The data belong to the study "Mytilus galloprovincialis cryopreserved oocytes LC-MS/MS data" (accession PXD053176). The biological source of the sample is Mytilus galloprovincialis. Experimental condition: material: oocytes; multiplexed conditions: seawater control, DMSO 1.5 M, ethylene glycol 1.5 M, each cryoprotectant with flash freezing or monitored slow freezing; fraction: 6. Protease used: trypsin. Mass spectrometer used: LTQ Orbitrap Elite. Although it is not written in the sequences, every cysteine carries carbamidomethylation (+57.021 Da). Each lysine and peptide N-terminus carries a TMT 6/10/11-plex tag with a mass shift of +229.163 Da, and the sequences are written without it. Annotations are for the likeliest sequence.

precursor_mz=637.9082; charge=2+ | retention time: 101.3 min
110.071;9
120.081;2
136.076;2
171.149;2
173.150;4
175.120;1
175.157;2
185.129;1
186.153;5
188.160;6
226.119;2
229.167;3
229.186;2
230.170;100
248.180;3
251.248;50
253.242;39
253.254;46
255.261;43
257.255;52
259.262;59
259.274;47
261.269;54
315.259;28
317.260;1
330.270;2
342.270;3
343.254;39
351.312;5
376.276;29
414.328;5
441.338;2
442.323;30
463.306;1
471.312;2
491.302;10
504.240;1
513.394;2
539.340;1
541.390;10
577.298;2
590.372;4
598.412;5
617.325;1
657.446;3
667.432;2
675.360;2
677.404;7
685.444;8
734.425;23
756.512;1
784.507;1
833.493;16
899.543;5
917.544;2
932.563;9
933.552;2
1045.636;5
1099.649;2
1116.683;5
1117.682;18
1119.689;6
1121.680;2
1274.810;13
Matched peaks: y1+ +K at 376.28, y2+ +D at 491.30, y3+ +V at 590.37, y4+ +S at 677.40, y5+ +G at 734.43, y6+ +V at 833.49, y7+ +V at 932.56, b1+ +I at 343.25, b2+ +V at 442.32, b3+ +V at 541.39, b4+ +G at 598.41, b5+ +S at 685.44, b6+ +V at 784.51, b7+ +D at 899.54, b5-H2O+ at 667.43, a1+ at 315.26, a2+ at 414.33, a3+ at 513.39, a5+ at 657.45, precursor+ at 1274.81, tag ion at 230.17
Best candidate: IVVGSVDK, 0.99
Modifications: only the fixed ones
Molecular formula: C52[13C]8H105N11[15N]2O16
Monoisotopic mass: 1273.8011 Da
Mass error: +0.6 ppm
Source protein: Uncharacterized protein (MGAL_10B060635, A0A8B6GB76)
Protein's organism: Mytilus galloprovincialis
Precursor neutral mass: 1273.802 Da
Peptide ends: one end was not made by the enzyme
Order not shown by the fragments: none